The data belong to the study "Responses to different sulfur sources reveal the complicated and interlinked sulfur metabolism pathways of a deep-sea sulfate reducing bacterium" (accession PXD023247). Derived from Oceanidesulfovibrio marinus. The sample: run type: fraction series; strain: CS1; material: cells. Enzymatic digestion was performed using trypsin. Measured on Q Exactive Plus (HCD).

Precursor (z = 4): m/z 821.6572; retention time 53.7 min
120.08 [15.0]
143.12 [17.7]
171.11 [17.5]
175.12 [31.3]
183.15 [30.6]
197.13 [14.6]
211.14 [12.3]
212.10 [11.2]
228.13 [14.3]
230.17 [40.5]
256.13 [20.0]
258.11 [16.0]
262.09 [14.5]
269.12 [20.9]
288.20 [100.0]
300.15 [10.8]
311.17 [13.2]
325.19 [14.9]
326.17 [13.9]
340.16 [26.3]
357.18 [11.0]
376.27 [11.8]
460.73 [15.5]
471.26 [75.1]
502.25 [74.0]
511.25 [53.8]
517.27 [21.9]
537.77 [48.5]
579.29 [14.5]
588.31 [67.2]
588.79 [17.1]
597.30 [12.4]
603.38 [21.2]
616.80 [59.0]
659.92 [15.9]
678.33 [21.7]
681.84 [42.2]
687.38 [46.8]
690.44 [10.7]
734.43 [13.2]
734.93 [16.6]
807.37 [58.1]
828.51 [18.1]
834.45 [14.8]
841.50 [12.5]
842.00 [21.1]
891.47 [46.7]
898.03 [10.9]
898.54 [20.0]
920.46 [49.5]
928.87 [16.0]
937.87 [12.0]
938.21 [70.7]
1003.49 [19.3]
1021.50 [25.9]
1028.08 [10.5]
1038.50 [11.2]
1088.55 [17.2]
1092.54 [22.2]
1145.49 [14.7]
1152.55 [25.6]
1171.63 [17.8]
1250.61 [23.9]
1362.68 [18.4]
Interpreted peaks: 175.12 (y1 +R) | 288.20 (y2 +I) | 517.27 (y4 +ND) | 588.31 (y5 +A) | 687.38 (y6 +V) | 834.45 (y7 +F) | 891.47 (y8 +G) | 1038.50 (y9 +M[Oxidation]) | 1152.55 (y10 +N) | 1362.68 (y12 +PI) | 681.84 (y12^2+) | 678.33 (b4) | 807.37 (b5 +E) | 920.46 (b6 +L) | 1021.50 (b7 +T) | 1092.54 (b8 +A) | 1250.61 (b10 +TG) | 1088.55 (y10-64) | 1003.49 (b7-18) | 228.13 (internal GAV) | 258.11 (internal EGA) | 300.15 (internal GIE) | 325.19 (internal PIN) | 326.17 (internal DPI) | 357.18 (internal GIEG) | 120.08 (F immonium) | 230.17 (cleaved tag)
Proposed sequence: [TMT6plex]-GFEDELTATGIEGAVSDPINM[Oxidation]GFVANDIR
How sure: 0.99
Modified residues: a TMT 6/10/11-plex tag on the N-terminus and oxidation on M21 | Elemental formula: C139[13C]4H224N35[15N]O50S | Error: +2.4 ppm | Cleavages seen: 16 of 28 | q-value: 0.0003